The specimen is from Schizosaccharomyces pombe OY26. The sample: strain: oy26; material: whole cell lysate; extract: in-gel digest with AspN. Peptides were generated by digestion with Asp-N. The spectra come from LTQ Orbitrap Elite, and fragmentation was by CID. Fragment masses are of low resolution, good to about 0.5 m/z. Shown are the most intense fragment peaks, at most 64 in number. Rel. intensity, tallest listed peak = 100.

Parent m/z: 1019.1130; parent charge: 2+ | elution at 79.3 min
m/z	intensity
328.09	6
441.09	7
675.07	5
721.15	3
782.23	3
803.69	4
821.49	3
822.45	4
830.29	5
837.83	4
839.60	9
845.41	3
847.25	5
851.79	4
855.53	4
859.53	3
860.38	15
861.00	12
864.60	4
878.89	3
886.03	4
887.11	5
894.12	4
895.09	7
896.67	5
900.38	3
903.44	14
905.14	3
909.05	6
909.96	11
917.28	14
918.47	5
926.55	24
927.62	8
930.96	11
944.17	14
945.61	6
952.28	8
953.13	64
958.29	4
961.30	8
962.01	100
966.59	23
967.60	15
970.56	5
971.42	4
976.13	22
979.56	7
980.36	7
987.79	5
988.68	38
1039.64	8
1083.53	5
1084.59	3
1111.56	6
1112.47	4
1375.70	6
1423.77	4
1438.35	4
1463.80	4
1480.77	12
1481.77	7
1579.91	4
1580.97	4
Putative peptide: DIVLVGGSTRIPKVQRLVS
Est. probability: 0.99
Mods: none
Monoisotopic mass: 2036.2106 Da
Precursor error: +0.4 ppm
Matched intensity: 42%
Bonds covered: 10 of 18
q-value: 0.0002
From protein: Ribosome-associated molecular chaperone sks2 (sks2, Q10284)
Protein positions: 335-353
Order taken from the database: V5-G6, G7-R10, P12-R16
Fragment matches:
b3: 328.09
b4: 441.09
y13(2+): 721.15
y16(2+): 855.53
b16(2+): 860.38
y17(2+): 905.14
b17(2+): 917.28
y8: 926.55
y8+i: 927.62
y18(2+): 962.01
b18(2+): 966.59
a10: 970.56
y9: 1039.64
b11: 1111.56
b11+i: 1112.47
y13-NH3: 1423.77
y14-NH3: 1480.77
y14-NH3+i: 1481.77
y15-NH3: 1579.91
y15-NH3+i: 1580.97